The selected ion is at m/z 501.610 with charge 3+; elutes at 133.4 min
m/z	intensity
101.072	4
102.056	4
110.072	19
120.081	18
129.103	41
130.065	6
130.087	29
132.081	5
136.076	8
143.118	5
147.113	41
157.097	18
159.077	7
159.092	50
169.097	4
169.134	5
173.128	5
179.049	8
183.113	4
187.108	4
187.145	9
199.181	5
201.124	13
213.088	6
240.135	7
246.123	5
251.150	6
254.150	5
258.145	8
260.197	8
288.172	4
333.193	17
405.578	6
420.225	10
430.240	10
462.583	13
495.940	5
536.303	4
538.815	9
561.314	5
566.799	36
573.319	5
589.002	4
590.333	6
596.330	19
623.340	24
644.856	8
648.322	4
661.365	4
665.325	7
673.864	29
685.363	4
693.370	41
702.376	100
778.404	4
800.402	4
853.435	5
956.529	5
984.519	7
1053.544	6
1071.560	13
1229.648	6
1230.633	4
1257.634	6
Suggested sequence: VGTLWREAGLSWK, 0.99
Mods: none | Elemental formula: C70H107N19O18 | Intensity explained: 62% | From protein: Eukaryotic translation initiation factor 4 gamma 1 (EIF4G1, Q04637) | Location: 1392-1404 | Species: Homo sapiens | Order taken from the database: W5-E7, G9-L10
Peaks accounted for: [(147.113, "y_1"), (333.193, "y_2"), (420.225, "y_3"), (590.333, "y_5"), (661.365, "y_6"), (566.799, "y_9^2"), (623.340, "y_10^2"), (673.864, "y_11^2"), (702.376, "y_12^2"), (157.097, "b_2"), (258.145, "b_3"), (130.087, "y_1-NH3"), (693.370, "y_12-H2O^2"), (240.135, "b_3-H2O"), (129.103, "a_2"), (159.077, "internal GT"), (173.128, "internal LS-CO"), (183.113, "internal LS-H2O"), (201.124, "internal LS"), (102.056, "imm E"), (159.092, "imm W")]

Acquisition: Organism of origin: Homo sapiens. Recorded for this sample: method: Q Exactive, LC-MS/MS. Digestion of the proteins employed trypsin. The method of fragmentation was HCD.